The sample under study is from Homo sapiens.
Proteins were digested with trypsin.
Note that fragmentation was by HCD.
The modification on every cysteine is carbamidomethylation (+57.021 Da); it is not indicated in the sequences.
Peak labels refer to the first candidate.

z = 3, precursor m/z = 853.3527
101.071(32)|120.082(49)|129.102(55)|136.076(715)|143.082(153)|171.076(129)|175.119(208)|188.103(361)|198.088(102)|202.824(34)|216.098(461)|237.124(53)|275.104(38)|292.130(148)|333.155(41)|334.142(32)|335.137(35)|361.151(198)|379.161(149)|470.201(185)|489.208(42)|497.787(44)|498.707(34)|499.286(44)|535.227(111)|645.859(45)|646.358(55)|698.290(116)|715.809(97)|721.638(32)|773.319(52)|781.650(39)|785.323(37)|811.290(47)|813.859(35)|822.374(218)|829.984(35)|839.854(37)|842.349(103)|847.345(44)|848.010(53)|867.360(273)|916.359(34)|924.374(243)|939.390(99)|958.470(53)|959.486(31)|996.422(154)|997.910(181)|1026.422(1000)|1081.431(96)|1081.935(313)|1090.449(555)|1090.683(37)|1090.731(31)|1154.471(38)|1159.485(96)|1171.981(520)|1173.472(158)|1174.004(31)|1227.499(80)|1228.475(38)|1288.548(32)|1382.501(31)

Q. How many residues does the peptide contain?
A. Residues: 23.

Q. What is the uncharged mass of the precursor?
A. Multiplying (m/z − 1.00728) by 3 gives a neutral mass of 2557.036 Da.

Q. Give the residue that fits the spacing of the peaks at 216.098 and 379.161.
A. Observed 163.063, residue mass 163.063, matched to tyrosine (Y).

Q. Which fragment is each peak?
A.
101.071 → imm(Q)
120.082 → imm(F)
136.076 → imm(Y)
175.119 → y(1)
188.103 → a(2)
198.088 → b(2)-H2O
216.098 → b(2)
292.130 → internal YQ
333.155 → internal QGF
361.151 → b(3)-H2O
379.161 → b(3)
470.201 → y(9)(2+)
489.208 → b(4)-H2O
498.707 → y(10)(2+)
535.227 → y(5)
698.290 → y(6)
715.809 → y(13)(2+)
773.319 → y(14)(2+)
785.323 → y(7)
842.349 → y(8)
847.345 → parent-H2O(3+)
867.360 → y(16)(2+)
924.374 → y(17)(2+)
939.390 → y(9)
996.422 → y(10)
997.910 → y(18)(2+)
1026.422 → y(19)(2+)
1081.431 → y(20)-H2O(2+)
1081.935 → y(20)-NH3(2+)
1090.449 → y(20)(2+)
1159.485 → y(11)
1171.981 → y(21)(2+)

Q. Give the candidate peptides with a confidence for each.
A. NTYQGFNGMDRDYGPGSYGGMDR - 99%

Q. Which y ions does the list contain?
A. y1, y5, y6, y7, y8, y9, y10, y11, y13, y14, y16, y17, y18, y19, y20 and y21.